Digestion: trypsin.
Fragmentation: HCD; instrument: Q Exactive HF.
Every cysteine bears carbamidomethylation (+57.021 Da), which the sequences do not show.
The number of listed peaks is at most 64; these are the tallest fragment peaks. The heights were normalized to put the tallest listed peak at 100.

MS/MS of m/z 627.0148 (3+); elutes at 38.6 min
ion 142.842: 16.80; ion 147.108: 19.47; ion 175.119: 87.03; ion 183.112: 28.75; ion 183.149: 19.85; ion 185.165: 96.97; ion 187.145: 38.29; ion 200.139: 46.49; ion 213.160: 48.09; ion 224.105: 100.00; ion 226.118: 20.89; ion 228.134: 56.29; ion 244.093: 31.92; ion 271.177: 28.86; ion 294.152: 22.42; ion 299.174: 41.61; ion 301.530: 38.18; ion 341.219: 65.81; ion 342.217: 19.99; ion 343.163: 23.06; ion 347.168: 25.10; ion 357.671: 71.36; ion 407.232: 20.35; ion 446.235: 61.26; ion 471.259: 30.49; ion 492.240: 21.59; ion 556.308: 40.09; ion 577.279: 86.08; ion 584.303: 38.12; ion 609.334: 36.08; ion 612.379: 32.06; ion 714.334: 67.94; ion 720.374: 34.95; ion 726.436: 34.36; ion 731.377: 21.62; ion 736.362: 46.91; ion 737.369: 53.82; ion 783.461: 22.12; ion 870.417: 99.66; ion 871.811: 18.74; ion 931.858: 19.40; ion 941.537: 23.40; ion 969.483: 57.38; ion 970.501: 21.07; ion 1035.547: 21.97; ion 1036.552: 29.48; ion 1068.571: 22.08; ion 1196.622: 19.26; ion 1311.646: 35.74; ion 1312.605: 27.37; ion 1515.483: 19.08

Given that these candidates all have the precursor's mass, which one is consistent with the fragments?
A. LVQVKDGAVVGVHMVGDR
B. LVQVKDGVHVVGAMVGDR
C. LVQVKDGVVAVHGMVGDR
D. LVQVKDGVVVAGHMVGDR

A, peptide LVQVKDGAVVGVHMVGDR. Count of matched b and y ions: 14 for A, 9 for B, 10 for C and 11 for D.

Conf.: firm
Ion assignments:
- 175.119: y1
- 185.165: a2
- 200.139: internal VQ-CO
- 213.160: b2
- 228.134: internal VQ
- 244.093: internal DGA
- 341.219: b3
- 343.163: internal DGAV
- 347.168: y3
- 357.671: y6²⁺
- 446.235: y4
- 471.259: internal QVKD
- 577.279: y5
- 714.334: y6
- 720.374: y14²⁺
- 870.417: y8
- 969.483: y9
- 1068.571: y10
- 1196.622: y12
- 1311.646: y13